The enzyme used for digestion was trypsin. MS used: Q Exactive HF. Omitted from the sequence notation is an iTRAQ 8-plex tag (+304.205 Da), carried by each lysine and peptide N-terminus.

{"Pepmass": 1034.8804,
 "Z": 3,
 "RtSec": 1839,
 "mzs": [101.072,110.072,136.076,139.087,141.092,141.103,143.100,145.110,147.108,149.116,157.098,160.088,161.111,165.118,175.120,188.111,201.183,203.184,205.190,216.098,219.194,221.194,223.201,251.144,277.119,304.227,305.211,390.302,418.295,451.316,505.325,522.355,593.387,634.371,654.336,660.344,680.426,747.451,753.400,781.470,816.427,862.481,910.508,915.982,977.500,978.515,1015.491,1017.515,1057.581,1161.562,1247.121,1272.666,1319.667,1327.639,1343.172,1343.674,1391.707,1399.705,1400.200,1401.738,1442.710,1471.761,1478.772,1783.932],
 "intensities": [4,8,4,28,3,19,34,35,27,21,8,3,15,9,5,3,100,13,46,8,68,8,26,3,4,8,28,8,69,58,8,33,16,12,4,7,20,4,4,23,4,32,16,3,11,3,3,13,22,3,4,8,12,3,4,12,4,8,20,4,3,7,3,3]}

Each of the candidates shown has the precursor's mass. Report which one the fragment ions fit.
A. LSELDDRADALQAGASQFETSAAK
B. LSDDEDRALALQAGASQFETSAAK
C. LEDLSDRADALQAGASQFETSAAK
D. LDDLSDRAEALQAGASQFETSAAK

LSELDDRADALQAGASQFETSAAK, listed as A. Looking at matched b and y ions, we get 22 for A, 18 for B, 19 for C and 17 for D.

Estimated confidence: 99%
Labelled peaks: Imm-Q at 101.072; GAS internal at 216.098; intact tag at 305.211; a1 at 390.302; b1 at 418.295; y1 at 451.316; b2 at 505.325; y2 at 522.355; y3 at 593.387; b3 at 634.371; b9++ at 660.344; y4 at 680.426; b4 at 747.451; y5 at 781.470; b12++ at 816.427; b5 at 862.481; y6 at 910.508; b15++ at 915.982; b6 at 977.500; y7 at 1057.581; b19++ at 1161.562; b21-NH3++ at 1247.121; y9 at 1272.666; b9 at 1319.667; y23++ at 1343.172; y23++ isotope at 1343.674; y12 at 1471.761; y15 at 1783.932